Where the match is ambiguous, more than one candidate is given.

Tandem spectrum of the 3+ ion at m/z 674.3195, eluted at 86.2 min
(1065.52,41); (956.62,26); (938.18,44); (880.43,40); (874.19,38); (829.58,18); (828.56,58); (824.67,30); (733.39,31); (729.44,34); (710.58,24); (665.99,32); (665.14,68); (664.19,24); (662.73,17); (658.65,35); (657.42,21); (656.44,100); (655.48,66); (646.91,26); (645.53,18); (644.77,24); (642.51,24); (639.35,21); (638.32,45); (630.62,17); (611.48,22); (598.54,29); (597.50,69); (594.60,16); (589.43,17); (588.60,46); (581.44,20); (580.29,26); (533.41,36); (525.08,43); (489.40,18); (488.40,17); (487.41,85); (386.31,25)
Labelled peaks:
489.40: y4
733.39: y6 +DE
880.43: y7 +M[Oxidation]
1065.52: y9 +GQ
533.41: y9++
597.50: y10++ +Q
646.91: y11++ +V
729.44: b6
828.56: b7 +V
956.62: b8 +Q
644.77: b11++ +GQM[Oxidation]
824.67: b14++ +DED
874.19: b15++ +V
938.18: b16++ +Q
829.58: b7 M+1
What it could be:
- MHLLYAVQGQM[Oxidation]DEDVQK (99%)
Molecular formula: C86H137N23O29S2
Monoisotopic mass: 2019.9394 Da
Precursor error: -1.3 ppm
Cleavages seen: 9 of 16
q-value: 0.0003
Protein's organism: Homo sapiens
Neutral mass: 2019.937 Da
Residues whose order the peaks leave open: M1-A6, G9-Q10, D12-E13

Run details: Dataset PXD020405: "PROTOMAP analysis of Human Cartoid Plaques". The biological material was derived from Homo sapiens. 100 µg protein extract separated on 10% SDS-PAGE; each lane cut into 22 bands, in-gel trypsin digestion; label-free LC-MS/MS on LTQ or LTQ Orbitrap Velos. Conditions of this sample: material: carotid atherosclerotic plaque tissue; clinical group: carotid atherosclerosis; method: SDS-PAGE in-gel tryptic digest, label-free LC-MS/MS; fraction: gel band 4. The protease here was trypsin. How were the ions fragmented? By CID. Fragment m/z values are accurate only to about 0.5.